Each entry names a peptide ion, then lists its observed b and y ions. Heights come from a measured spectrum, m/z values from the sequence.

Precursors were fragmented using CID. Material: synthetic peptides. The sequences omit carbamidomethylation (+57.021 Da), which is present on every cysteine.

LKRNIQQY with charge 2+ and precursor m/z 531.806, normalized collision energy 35
```text
753.473	100 <b6+>
441.269	82 <b7++>
625.414	36 <b5+>
821.426	31 <y6+>
377.240	20 <b6++>
475.264	15 <y7++>
310.140	13 <y2+>
398.287	10 <b3+>
512.330	9 <b4+>
411.217	7 <y6++>
438.198	7 <y3+>
182.081	5 <y1+>
242.186	5 <b2+>
881.532	4 <b7+>
256.669	3 <b4++>
313.211	2 <b5++>
665.325	2 <y5+>
551.282	1 <y4+>
```

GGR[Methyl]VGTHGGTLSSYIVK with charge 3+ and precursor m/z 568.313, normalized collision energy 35
```text
729.378	100 <b15++>
672.836	69 <b14++>
340.185	61 <b7++>
1024.567	50 <y10+>
696.393	49 <y6+>
778.913	46 <b16++>
547.789	42 <b12++>
504.273	35 <b11++>
447.731	32 <b10++>
368.696	30 <b8++>
397.207	28 <b9++>
542.305	28 <b6+>
809.477	26 <y7+>
679.363	18 <b7+>
967.546	18 <y9+>
910.524	15 <y8+>
591.305	13 <b13++>
246.181	12 <y2+>
609.361	12 <y5+>
359.265	9 <y3+>
581.317	9 <y11++>
709.886	6 <y14++>
441.257	4 <b5+>
522.329	4 <y4+>
1007.538	4 <b11+>
631.841	3 <y12++>
660.351	3 <y13++>
285.167	2 <b3+>
484.277	2 <y9++>
793.406	2 <b9+>
305.184	1 <y5++>
384.235	1 <b4+>
455.766	1 <y8++>
736.385	1 <b8+>
```

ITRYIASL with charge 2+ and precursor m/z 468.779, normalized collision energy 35
```text
718.425	100 <b6+>
647.388	62 <b5+>
219.134	61 <y2+>
805.457	61 <b7+>
403.255	47 <y4+>
290.171	19 <y3+>
722.420	17 <y6+>
412.237	12 <y7++>
823.467	10 <y7+>
371.240	8 <b3+>
215.139	6 <b2+>
361.713	6 <y6++>
534.303	5 <b4+>
566.318	3 <y5+>
324.197	2 <b5++>
359.716	2 <b6++>
```